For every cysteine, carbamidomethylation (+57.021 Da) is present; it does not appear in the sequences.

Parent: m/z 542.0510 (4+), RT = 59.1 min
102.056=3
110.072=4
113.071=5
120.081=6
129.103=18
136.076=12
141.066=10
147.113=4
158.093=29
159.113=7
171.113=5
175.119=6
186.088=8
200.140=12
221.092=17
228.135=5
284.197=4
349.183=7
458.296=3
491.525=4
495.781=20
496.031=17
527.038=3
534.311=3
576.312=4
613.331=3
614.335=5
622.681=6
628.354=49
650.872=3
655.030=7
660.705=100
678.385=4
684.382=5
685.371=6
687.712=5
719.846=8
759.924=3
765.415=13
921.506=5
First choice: NAPPVRTENRLIVENLSSR (confidence 90%)
Mods: none | Formula: C91H157N31O30 | Calculated mass: 2164.1713 Da | Share of listed intensity explained: 61% | Order taken from the database: P4-E8, N9-E14, N15-L16
Marked peaks:
175.119  y1
349.183  y3
576.312  y5
650.872  y11++
628.354  y16+++
660.705  y17+++
495.781  y17++++
684.382  y18+++
186.088  b2
158.093  a2
200.140  int(NL-CO)
228.135  int(NL)
102.056  Imm-E
496.031  y17++++ isotope

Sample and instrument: The sample was sourced from Homo sapiens. Sample details: strain: K562; material: cytoplasmic fraction; extract: total protein; method: nanoLC-MS/MS Q Exactive Plus, data-dependent; fraction: unfractionated. Digestion of the proteins employed trypsin. Which fragmentation method? HCD.